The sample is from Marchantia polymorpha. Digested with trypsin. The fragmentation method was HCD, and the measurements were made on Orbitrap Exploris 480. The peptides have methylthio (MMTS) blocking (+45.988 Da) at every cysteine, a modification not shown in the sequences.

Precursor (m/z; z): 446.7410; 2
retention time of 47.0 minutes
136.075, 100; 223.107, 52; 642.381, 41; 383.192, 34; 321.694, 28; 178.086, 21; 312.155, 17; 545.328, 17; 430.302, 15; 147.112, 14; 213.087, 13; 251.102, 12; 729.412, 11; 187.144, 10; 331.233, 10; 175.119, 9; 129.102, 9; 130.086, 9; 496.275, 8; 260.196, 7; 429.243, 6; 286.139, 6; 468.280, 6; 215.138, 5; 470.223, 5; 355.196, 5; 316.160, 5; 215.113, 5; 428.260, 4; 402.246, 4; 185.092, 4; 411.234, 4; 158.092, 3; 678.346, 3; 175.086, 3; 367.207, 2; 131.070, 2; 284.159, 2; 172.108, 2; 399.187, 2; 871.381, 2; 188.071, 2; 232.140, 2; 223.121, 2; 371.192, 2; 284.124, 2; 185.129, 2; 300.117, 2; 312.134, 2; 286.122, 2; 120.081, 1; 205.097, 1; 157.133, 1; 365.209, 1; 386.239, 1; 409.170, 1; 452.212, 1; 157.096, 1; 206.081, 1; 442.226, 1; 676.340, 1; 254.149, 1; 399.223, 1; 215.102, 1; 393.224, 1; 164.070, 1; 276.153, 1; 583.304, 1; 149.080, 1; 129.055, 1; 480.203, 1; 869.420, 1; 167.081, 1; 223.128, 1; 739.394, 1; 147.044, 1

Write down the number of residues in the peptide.
Residues: 8.

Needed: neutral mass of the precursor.
Take the m/z, subtract 1.00728, multiply what remains by 2, and you get 891.467 Da.

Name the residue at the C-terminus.
K, lysine.

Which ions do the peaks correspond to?
147.112 y(1); 260.196 y(2); 331.233 y(3); 430.302 y(4); 545.328 y(5); 642.381 y(6); 321.694 y(6)++; 729.412 y(7); 365.209 y(7)++; 251.102 b(2); 129.102 y(1)-H2O; 130.086 y(1)-NH3; 223.107 a(2); 157.096 int SP-CO; 157.133 int AI-CO; 167.081 int SP-H2O; 185.092 int SP; 185.129 int AI; 213.087 int PD; 215.102 int DV; 286.139 int DVA; 300.117 int SPD; 312.155 int PDV; 383.192 int PDVA; 399.187 int SPDV; 399.223 int DVAI; 496.275 int PDVAI; 136.075 Y immonium

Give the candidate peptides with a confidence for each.
YSPDVAIK, very high, 99%

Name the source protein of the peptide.
AIR9-like A9 domain-containing protein (Mp_3g05520, A0AAF6AXQ5), residues 749 to 756.

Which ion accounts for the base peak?
m/z 136.075 is labelled Y immonium, which refers to the immonium ion of tyrosine.